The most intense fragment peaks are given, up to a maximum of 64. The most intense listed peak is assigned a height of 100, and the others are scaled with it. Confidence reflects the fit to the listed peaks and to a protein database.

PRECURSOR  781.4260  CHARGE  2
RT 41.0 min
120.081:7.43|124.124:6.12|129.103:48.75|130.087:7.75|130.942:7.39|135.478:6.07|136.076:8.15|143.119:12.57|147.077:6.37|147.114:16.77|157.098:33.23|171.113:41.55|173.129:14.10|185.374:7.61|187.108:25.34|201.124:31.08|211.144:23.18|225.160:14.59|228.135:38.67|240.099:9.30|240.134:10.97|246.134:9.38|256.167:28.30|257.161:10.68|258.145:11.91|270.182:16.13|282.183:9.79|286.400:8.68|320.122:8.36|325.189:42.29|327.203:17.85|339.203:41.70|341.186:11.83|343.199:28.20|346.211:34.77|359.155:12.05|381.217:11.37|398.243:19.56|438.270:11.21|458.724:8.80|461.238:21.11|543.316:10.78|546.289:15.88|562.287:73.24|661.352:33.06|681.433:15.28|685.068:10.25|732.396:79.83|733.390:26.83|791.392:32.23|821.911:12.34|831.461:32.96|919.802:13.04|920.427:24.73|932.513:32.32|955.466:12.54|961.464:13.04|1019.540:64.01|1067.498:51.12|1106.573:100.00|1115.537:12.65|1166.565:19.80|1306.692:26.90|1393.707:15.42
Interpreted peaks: y1 at 147.114 | y3 at 346.211 | y4 at 461.238 | y5 at 562.287 | y6 at 661.352 | y7 at 732.396 | y8 at 831.461 | y9 at 932.513 | y10 at 1019.540 | y11 at 1106.573 | y13 at 1306.692 | b2 at 157.098 | b3 at 256.167 | b4 at 343.199 | b6 at 543.316 | y1-NH3 at 130.087 | y2-H2O at 257.161 | y2-NH3 at 258.145 | b4-H2O at 325.189 | b5-H2O at 438.270 | a2 at 129.103 | int SL-CO at 173.129 | int VS at 187.108 | int SL at 201.124
Proposed peptide: GVVSLSSTVAVTDAQK, 99%
Elemental formula: C66H116N18O25; Precursor mass error: +1.0 ppm; Matched intensity: 56%; Precursor neutral mass: 1560.837 Da
Probable co-eluting peptide: AVVQVFEGTSGIDNK/2 at m/z 782.40, with b2 at 171.113 | b3 at 270.182 | b4 at 398.243 | y5 at 546.289 | y8 at 791.392 | y13 at 1393.707

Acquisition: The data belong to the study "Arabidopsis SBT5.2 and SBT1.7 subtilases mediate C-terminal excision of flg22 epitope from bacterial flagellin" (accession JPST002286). Sample conditions: organism: Arabidopsis thaliana; strain: Columbia; material: submerged culture medium; genotype: wild type; medium: B5 liquid medium with 1% sucrose; extract: Lys-C/trypsin digest. Protease: trypsin. How were the spectra acquired? On Q Exactive, using HCD.